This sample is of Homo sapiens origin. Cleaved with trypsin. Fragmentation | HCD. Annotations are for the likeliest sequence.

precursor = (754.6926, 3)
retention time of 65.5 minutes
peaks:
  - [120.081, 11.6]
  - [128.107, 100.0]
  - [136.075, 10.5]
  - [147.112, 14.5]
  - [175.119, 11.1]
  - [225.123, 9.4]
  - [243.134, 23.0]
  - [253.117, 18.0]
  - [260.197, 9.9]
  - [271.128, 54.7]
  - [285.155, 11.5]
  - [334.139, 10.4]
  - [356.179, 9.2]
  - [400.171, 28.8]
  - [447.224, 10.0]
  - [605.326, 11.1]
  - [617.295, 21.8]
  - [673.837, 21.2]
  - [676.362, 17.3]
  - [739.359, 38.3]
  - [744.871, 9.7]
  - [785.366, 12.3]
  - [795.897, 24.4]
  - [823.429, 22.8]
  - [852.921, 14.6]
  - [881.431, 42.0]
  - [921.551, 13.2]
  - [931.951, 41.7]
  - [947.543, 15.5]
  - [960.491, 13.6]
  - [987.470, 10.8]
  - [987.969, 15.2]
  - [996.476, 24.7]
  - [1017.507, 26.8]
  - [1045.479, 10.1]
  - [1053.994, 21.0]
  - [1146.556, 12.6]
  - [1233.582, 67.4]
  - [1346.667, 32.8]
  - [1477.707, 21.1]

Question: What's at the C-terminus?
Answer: Arginine (R)

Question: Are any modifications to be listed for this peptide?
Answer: Yes. Mods: acetylation on the N-terminus.

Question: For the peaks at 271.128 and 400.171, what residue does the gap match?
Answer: The gap comes to 129.043. The residue that fits is glutamate (E), residue mass 129.043.

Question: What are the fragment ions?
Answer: 175.119 y1 +R | 605.326 y5 | 676.362 y6 +A | 823.429 y7 +F | 960.491 y8 +H | 1017.507 y9 +G | 1146.556 y10 +E | 1233.582 y11 +S | 617.295 y11²⁺ | 1346.667 y12 +I | 673.837 y12²⁺ | 1477.707 y13 +M | 739.359 y13²⁺ | 795.897 y14²⁺ +L | 852.921 y15²⁺ +N | 881.431 y16²⁺ +G | 931.951 y17²⁺ +T | 996.476 y18²⁺ +E | 1053.994 y19²⁺ +D | 271.128 b2 +(+42.01)-LD | 400.171 b3 +E | 785.366 b7 | 987.470 y18-H2O²⁺ | 987.969 y18-NH3²⁺ | 1045.479 y19-NH3²⁺ | 253.117 b2-H2O | 128.107 a1 | 243.134 a2 | 285.155 internal GNL | 120.081 immonium F

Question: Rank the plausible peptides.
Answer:
- (+42.01)-LDETGNLMISEGHFASETIR (99%)

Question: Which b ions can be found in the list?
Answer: b2, b3 and b7.

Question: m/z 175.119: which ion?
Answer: Peak at m/z 175.119, assigned y1: the last residue (R), charge 1+.

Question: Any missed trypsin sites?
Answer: Missed cleavages: none.

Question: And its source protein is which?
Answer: Spectrin alpha chain, non-erythrocytic 1 (SPTAN1, Q13813), residues 102 to 121.